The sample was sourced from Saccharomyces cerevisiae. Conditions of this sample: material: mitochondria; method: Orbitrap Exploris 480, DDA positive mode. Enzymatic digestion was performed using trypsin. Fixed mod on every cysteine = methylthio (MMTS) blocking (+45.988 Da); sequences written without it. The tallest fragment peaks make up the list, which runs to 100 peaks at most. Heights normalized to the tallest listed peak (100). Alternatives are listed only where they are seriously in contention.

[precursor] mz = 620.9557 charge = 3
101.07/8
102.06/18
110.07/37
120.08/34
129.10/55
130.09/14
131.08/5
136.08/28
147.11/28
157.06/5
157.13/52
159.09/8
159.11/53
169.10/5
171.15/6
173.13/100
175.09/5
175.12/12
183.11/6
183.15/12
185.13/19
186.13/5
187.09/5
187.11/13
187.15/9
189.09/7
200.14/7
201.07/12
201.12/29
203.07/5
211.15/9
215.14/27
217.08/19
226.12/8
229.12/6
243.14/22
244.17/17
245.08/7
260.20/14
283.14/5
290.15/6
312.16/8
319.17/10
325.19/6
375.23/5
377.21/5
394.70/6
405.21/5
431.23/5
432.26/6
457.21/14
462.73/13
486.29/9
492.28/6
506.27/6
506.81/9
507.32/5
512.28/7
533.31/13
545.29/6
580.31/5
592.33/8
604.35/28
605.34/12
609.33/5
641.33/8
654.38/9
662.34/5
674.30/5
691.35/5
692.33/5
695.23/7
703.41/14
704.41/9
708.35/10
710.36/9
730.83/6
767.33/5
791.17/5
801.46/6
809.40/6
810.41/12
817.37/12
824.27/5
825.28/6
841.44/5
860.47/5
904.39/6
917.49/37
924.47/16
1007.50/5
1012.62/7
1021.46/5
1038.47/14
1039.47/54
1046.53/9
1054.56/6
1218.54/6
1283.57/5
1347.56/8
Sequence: ALDTIEDDM(+15.99)SIEHDLK
Estimated confidence: 99%
Molecular formula: C77H125N19O32S
Calculated mass: 1859.8459 Da
Precursor mass error: -0.3 ppm
Cleavages seen: 10 of 15
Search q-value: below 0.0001
Species: Saccharomyces cerevisiae
Neutral mass: 1859.845 Da
Annotation: y1 at 147.11 | y2 at 260.20 | y3 at 375.23 | y4 at 512.28 | y5 at 641.33 | y7 at 841.44 | y10 at 1218.54 | y11 at 1347.56 | y11++ at 674.30 | y12++ at 730.83 | b2 at 185.13 | y1-H2O at 129.10 | y1-NH3 at 130.09 | y5-H2O++ at 312.16 | a2 at 157.13 | immonium E at 102.06 | immonium H at 110.07